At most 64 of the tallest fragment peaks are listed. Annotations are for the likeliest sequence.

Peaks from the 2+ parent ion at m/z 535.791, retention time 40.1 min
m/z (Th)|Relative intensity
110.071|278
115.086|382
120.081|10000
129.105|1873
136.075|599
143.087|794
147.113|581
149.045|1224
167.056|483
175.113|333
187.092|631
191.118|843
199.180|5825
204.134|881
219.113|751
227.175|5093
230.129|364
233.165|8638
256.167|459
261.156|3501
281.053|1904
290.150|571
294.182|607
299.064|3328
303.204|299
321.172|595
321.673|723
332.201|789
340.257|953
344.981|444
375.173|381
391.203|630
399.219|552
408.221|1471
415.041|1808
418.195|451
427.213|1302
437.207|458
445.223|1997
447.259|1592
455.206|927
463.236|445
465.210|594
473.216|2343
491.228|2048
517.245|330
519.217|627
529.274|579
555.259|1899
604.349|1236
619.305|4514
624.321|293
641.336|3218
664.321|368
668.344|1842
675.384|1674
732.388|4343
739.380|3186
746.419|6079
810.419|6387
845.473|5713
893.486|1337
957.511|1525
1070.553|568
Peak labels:
immonium F	120.08
y1	147.11
a2	233.17
AAI internal	256.17
b2	261.16
FAA internal	290.15
y2	294.18
b3	332.20
y3	408.22
y4	555.26
y5-CH4SO	604.35
y5	668.34
y6-CH4SO	675.38
y6	739.38
y7-CH4SO	746.42
y7	810.42
y8-CH4SO	893.49
Leading candidate: LFAAIM(+15.99)NFK
Est. probability: 99%
PTMs: oxidation on M6
Molecular formula: C51H79N11O12S
Share of listed intensity explained: 43%
Backbone bonds with an ion: 7 of 8
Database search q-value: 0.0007
Precursor neutral mass: 1069.567 Da

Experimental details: The protease here was trypsin.